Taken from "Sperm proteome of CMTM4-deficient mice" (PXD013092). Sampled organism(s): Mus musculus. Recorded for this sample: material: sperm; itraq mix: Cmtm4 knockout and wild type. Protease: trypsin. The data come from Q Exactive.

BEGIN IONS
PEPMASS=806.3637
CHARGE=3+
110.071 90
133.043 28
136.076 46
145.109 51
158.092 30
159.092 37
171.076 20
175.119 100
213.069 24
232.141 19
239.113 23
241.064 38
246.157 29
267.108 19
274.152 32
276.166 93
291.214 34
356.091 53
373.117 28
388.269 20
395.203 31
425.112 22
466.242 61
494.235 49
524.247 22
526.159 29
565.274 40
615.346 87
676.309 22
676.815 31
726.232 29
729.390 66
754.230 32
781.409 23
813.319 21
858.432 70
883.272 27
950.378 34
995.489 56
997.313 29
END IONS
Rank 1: (itraq4)-EGYAWAEDK(itraq4)EHC(cam)EEYGR
Certainty: confident
Modified residues: an iTRAQ 4-plex tag on the N-terminus, an iTRAQ 4-plex tag on K9 and carbamidomethylation on C12
Elemental formula: C99[13C]6H149N27[15N]2O35S
Theoretical neutral mass: 2416.0634 Da
Matched intensity: 51%
Backbone bonds with an ion: 10 of 16
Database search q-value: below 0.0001
Protein match: RNA-splicing ligase RtcB homolog (Rtcb, Q99LF4)
Protein positions: 182-198
Explained peaks: 110.071 H immonium, 133.043 C(cam) immonium, 136.076 Y immonium, 145.109 whole tag, 158.092 y1-NH3, 159.092 W immonium, 175.119 y1, 232.141 y2, 239.113 int. EH-CO, 246.157 a1, 267.108 int. EH, 274.152 b1, 395.203 y3, 466.242 a3, 494.235 b3, 524.247 y4, 565.274 b4, 676.309 y9 2+, 676.815 y9 2+ iso1, 813.319 y6, 950.378 y7